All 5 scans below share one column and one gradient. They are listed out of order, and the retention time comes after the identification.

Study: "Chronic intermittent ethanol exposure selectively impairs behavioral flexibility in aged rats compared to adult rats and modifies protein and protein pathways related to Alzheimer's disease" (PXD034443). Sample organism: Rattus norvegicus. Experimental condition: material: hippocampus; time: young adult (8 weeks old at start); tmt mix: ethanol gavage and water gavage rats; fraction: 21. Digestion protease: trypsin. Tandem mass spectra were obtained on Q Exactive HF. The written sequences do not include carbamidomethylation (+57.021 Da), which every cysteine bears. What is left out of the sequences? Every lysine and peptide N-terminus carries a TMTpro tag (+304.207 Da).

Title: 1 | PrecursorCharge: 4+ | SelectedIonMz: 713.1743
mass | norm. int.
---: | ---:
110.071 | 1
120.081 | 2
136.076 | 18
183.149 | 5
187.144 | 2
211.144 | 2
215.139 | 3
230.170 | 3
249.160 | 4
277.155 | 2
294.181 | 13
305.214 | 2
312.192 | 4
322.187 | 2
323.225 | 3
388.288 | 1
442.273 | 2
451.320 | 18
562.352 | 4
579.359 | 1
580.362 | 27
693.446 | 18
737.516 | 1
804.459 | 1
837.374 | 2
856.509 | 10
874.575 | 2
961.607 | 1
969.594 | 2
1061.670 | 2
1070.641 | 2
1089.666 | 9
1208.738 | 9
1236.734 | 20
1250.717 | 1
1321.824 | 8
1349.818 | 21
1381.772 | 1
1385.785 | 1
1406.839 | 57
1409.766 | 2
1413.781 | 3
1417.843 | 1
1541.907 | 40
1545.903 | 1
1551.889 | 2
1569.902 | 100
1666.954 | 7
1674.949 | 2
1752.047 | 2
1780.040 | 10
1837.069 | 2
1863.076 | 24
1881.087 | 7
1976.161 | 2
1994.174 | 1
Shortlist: {"KHSQFIGYPITLYLEK": "99%"}
Assigned peaks: immonium H (110.071), immonium F (120.081), immonium Y (136.076), PI-CO internal (183.149), IT-CO internal (187.144), PI internal (211.144), IT internal (215.139), LY-CO internal (249.160), LY internal (277.155), PIT-H2O internal (294.181), whole tag (305.214), PIT internal (312.192), y(1) (451.320), y(2)-H2O (562.352), y(2) (580.362), y(3) (693.446), b(1) (737.516), y(4) (856.509), b(2) (874.575), b(3) (961.607), y(5) (969.594), a(4) (1061.670), y(6) (1070.641), b(4) (1089.666), a(5) (1208.738), b(5) (1236.734), a(6) (1321.824), b(6) (1349.818), b(7) (1406.839), a(8) (1541.907), b(8)-H2O (1551.889), b(8) (1569.902), b(9) (1666.954), a(10) (1752.047), b(10) (1780.040), b(11)-H2O (1863.076), b(11) (1881.087), b(12)-H2O (1976.161), b(12) (1994.174)
tR = 76.6 min

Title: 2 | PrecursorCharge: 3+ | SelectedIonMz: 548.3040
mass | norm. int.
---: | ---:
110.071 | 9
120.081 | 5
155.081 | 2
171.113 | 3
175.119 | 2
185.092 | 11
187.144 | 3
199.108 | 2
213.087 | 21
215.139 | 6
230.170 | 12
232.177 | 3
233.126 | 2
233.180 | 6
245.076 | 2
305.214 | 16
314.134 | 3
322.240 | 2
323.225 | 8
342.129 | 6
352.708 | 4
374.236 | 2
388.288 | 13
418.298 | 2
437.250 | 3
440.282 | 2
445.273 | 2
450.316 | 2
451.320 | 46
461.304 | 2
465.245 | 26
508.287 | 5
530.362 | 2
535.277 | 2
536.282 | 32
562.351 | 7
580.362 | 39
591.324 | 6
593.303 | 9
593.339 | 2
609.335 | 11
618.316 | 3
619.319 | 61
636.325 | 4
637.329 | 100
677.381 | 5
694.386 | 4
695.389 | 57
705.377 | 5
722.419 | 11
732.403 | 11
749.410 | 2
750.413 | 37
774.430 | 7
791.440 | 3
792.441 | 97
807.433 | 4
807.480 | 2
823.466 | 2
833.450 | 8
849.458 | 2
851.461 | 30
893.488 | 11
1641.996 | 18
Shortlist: {"CATITPDEK": "99%"}
Assigned peaks: TP-CO internal (171.113), PD-CO internal (185.092), TI-CO internal (187.144), TP internal (199.108), PD internal (213.087), TI internal (215.139), DE internal (245.076), whole tag (305.214), TPD internal (314.134), PDE internal (342.129), a(1) (437.250), y(1) (451.320), b(1) (465.245), a(2) (508.287), b(2) (536.282), y(2)-H2O (562.351), y(2) (580.362), a(3) (609.335), b(3)-H2O (619.319), b(3) (637.329), y(3)-H2O (677.381), y(3) (695.389), a(4) (722.419), b(4)-H2O (732.403), b(4) (750.413), y(4)-H2O (774.430), y(4) (792.441), a(5) (823.466), b(5)-H2O (833.450), b(5) (851.461), y(5) (893.488)
tR = 43.6 min

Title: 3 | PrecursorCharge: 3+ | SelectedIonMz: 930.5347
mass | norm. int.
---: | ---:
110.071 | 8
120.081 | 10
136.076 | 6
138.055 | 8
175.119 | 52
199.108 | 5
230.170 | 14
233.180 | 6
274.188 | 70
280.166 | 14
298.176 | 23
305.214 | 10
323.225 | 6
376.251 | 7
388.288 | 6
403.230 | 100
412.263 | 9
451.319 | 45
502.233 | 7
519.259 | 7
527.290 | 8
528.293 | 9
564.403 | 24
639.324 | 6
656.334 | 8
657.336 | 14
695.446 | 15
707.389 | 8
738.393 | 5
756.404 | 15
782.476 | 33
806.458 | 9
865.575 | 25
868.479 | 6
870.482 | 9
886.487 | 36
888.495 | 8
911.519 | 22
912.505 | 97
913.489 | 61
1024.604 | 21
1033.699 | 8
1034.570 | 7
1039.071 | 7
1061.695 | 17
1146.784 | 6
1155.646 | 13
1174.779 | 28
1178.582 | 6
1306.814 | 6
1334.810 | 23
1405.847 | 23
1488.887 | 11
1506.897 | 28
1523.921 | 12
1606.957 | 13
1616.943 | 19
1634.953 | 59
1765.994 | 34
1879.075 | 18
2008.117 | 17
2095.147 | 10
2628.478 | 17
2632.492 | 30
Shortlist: {"AGKPVICATQMLESMIK": "99%"}
Assigned peaks: whole tag (305.214), b(1) (376.251), y(1) (451.319), QMLE internal (502.233), y(2) (564.403), y(3) (695.446), y(4) (782.476), b(3) (865.575), y(5) (911.519), y(6) (1024.604), a(5) (1033.699), b(14)-H2O^2+ (1039.071), b(5) (1061.695), a(6) (1146.784), y(7) (1155.646), b(6) (1174.779), a(7) (1306.814), b(7) (1334.810), b(8) (1405.847), b(9)-H2O (1488.887), b(9) (1506.897), a(10) (1606.957), b(10)-H2O (1616.943), b(10) (1634.953), b(11) (1765.994), b(12) (1879.075), b(13) (2008.117), b(14) (2095.147)
tR = 93.2 min

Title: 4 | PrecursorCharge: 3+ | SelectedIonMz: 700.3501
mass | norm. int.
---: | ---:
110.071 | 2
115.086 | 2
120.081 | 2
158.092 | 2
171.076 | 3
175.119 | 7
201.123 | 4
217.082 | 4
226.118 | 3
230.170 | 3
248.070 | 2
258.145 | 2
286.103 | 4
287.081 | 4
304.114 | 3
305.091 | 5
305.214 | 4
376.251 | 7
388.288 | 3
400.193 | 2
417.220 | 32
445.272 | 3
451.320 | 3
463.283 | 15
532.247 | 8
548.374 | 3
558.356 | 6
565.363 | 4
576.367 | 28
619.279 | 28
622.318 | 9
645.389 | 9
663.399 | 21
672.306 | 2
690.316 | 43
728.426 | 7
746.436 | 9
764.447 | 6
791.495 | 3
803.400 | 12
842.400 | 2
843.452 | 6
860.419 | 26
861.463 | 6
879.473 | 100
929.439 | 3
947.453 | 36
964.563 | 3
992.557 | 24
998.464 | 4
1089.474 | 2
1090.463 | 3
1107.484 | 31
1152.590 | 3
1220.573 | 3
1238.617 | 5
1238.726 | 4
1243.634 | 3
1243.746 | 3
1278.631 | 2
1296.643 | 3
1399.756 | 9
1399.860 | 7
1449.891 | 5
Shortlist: {"ASLSTDICSGLASDGGGAR": "99%"}
Assigned peaks: y(1)-NH3 (158.092), y(1) (175.119), SL internal (201.123), TD internal (217.082), CS internal (248.070), SGL internal (258.145), STD-H2O internal (286.103), CSG-H2O internal (287.081), STD internal (304.114), CSG internal (305.091), whole tag (305.214), b(1) (376.251), y(5)-NH3 (400.193), y(5) (417.220), b(2)-H2O (445.272), b(2) (463.283), y(6) (532.247), a(3) (548.374), b(3)-H2O (558.356), b(3) (576.367), y(7) (619.279), b(4)-H2O (645.389), b(4) (663.399), y(8)-H2O (672.306), y(8) (690.316), b(5)-H2O (746.436), b(5) (764.447), y(9) (803.400), y(10) (860.419), b(6)-H2O (861.463), b(6) (879.473), y(11)-H2O (929.439), y(11) (947.453), a(7) (964.563), b(7) (992.557), y(12)-H2O (1089.474), y(12)-NH3 (1090.463), y(12) (1107.484), b(8) (1152.590), y(13) (1220.573), b(10)-H2O (1278.631), b(10) (1296.643)
tR = 61.0 min

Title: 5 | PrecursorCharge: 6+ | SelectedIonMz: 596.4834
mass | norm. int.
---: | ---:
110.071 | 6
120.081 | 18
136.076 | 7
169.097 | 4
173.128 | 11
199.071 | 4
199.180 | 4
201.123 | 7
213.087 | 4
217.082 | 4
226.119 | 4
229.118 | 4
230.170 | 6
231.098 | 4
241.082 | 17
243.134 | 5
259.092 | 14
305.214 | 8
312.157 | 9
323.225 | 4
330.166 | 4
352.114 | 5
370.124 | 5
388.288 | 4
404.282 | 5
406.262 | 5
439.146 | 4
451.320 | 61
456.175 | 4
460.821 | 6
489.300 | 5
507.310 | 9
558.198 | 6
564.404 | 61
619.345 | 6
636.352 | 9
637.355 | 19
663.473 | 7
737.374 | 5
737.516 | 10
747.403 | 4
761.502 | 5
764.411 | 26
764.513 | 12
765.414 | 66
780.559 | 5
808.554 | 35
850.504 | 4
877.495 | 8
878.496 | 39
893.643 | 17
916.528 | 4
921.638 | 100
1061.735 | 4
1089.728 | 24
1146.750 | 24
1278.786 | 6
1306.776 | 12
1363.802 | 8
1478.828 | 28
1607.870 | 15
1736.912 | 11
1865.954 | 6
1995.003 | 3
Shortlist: {"KAIPAGCGDEEEEEEESILDTVLK": "99%"}
Assigned peaks: PA internal (169.097), SI-CO internal (173.128), ES-H2O internal (199.071), SI internal (201.123), ES internal (217.082), PAG internal (226.119), LD internal (229.118), EE-CO internal (231.098), EE-H2O internal (241.082), EE internal (259.092), whole tag (305.214), ESI-H2O internal (312.157), ESI internal (330.166), y(1) (451.320), PAGCGD internal (558.198), y(2) (564.404), y(3) (663.473), b(1) (737.516), y(4) (764.513), a(2) (780.559), b(2) (808.554), a(3) (893.643), b(3) (921.638), a(5) (1061.735), b(5) (1089.728), b(6) (1146.750), a(7) (1278.786), b(7) (1306.776), b(8) (1363.802), b(9) (1478.828), b(10) (1607.870), b(11) (1736.912), b(12) (1865.954), b(13) (1995.003)
tR = 88.2 min